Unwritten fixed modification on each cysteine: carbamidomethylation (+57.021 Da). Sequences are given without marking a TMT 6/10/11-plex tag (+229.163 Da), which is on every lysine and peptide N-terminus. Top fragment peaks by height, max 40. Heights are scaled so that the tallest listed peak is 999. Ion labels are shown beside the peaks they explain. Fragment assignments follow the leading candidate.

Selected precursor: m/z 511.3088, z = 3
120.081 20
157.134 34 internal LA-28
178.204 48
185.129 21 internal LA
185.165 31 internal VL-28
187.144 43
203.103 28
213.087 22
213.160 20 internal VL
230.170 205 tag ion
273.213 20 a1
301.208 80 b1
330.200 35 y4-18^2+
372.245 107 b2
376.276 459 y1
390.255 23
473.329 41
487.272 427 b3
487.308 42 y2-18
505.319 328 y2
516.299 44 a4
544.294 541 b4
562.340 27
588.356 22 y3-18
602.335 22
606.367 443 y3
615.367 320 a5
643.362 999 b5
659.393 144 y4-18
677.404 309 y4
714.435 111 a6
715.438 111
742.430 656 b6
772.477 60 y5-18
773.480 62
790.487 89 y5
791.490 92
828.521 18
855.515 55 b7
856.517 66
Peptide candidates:
1. AAN[+0.9840]GVVLATEK - very strong
Chemical formula: C62[13C]8H120N14[15N]2O21; Calculated mass: 1530.9023 Da; Mass error: +1.5 ppm; Bond coverage: 10 of 10; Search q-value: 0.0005; Protein match: Proteasome subunit alpha type-2 (Psma2, P49722); Location: 40-50; Neutral mass: 1530.905 Da; Stretches of unproven order: none

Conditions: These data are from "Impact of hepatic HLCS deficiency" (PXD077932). Organism: Mus musculus. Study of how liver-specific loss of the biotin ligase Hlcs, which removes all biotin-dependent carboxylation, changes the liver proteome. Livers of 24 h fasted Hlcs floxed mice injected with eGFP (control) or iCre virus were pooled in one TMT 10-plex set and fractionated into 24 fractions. The sample: run type: fraction series; material: liver; genotype: Hlcs floxed; time: 24 h fasted; tmt mix: eGFP-injected control and iCre-injected Hlcs liver knockout; fraction: 13. Proteolytic enzyme: trypsin. Instrument: Orbitrap Fusion Lumos; fragmentation: HCD.